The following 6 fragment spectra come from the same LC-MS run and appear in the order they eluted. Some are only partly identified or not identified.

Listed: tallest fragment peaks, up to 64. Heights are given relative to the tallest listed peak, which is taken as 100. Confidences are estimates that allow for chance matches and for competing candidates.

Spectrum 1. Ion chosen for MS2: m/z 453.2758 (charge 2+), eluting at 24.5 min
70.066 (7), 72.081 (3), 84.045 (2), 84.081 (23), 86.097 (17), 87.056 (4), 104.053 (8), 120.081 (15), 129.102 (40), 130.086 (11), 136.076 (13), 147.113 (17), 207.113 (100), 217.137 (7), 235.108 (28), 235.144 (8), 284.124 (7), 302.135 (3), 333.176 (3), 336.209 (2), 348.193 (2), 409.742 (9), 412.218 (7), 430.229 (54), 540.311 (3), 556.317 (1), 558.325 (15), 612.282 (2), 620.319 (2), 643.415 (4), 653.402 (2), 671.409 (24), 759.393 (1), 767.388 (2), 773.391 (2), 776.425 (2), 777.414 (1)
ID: unassigned

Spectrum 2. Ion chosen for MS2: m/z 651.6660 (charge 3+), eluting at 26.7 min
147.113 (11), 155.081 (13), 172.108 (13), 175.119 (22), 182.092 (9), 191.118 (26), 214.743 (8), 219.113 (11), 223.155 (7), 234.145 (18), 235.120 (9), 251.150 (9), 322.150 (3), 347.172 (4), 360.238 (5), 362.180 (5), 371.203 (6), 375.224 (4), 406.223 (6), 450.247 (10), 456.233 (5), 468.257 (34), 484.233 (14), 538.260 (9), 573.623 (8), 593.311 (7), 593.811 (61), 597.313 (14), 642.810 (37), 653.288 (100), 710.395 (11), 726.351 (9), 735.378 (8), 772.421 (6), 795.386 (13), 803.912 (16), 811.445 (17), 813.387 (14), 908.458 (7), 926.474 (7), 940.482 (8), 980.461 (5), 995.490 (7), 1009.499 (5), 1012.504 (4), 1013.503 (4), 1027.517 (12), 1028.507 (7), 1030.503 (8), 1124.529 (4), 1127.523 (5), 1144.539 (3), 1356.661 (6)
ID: no confident match

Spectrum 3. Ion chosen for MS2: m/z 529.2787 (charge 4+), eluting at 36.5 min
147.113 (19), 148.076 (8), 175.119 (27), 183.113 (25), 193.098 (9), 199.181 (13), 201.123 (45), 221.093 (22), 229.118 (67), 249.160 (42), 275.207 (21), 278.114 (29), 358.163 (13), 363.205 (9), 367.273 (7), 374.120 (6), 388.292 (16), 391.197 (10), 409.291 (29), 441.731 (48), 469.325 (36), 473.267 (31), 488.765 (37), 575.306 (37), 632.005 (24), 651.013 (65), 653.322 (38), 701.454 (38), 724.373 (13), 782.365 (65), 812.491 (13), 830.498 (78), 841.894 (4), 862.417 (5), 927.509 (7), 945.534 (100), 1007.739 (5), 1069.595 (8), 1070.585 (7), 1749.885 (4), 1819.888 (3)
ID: YGGLKMPTRLDGERPGPNR (prob. 0.90)
Mods: none | Molecular formula: C90H148N30O27S
Explained peaks:
147.113 19 none
148.076 8 none
175.119 27 y1
183.113 25 none
193.098 9 a2
199.181 13 none
201.123 45 none
221.093 22 b2
229.118 67 none
249.160 42 none
275.207 21 none
278.114 29 b3
358.163 13 none
363.205 9 a4
367.273 7 none
374.120 6 none
388.292 16 none
391.197 10 b4
409.291 29 none
441.731 48 y8++
469.325 36 none
473.267 31 none
488.765 37 none
575.306 37 y15+++
632.005 24 y17+++
651.013 65 y18+++
653.322 38 none
701.454 38 none
724.373 13 y13-NH3++
782.365 65 none
812.491 13 none
830.498 78 none
841.894 4 none
862.417 5 none
927.509 7 none
945.534 100 none
1007.739 5 none
1069.595 8 none
1070.585 7 none
1749.885 4 none
1819.888 3 none

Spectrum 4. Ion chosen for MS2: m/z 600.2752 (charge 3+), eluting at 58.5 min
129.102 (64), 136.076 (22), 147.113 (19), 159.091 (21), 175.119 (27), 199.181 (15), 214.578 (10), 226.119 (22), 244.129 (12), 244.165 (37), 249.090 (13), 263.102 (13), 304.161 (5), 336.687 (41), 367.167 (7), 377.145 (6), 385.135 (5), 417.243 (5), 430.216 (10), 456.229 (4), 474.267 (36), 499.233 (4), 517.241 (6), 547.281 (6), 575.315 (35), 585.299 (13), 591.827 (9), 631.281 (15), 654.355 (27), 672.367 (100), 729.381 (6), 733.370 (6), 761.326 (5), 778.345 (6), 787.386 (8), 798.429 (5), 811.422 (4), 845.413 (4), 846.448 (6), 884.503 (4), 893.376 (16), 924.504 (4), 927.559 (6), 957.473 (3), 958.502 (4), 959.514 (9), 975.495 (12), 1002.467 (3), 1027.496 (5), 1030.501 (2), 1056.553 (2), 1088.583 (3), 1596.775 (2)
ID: unassigned

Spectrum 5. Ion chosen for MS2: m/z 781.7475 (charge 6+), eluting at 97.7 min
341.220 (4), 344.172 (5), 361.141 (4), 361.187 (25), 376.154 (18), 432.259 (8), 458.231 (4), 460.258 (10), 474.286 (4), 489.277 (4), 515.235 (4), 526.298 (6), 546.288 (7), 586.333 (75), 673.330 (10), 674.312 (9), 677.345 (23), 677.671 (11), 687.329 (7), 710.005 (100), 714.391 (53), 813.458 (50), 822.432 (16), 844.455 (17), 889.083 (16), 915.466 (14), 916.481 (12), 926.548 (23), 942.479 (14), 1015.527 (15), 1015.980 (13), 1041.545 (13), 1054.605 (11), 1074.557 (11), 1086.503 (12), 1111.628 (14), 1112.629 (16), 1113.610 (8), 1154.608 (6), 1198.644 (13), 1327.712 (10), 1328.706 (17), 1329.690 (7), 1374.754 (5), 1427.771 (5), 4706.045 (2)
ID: unknown

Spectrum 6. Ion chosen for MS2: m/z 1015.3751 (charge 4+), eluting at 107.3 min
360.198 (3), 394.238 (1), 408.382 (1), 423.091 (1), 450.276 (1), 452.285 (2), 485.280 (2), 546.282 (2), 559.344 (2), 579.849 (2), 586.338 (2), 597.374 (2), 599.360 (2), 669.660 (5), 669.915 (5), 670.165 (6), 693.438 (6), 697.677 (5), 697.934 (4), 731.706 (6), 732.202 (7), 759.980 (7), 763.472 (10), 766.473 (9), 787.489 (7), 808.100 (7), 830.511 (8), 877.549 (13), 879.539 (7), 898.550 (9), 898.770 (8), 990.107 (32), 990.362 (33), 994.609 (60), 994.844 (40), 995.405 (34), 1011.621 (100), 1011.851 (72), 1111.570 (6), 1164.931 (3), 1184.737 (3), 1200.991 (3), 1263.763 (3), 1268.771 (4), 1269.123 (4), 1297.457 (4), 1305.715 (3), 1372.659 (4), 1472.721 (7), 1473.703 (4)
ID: no confident match

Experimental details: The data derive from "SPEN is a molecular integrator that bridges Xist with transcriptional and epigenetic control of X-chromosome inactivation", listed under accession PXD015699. This sample is of Mus musculus origin. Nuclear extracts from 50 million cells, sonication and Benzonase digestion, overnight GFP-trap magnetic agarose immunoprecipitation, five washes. Digest: trypsin. The measurements used Q Exactive HF-X as the mass spectrometer and HCD for fragmentation.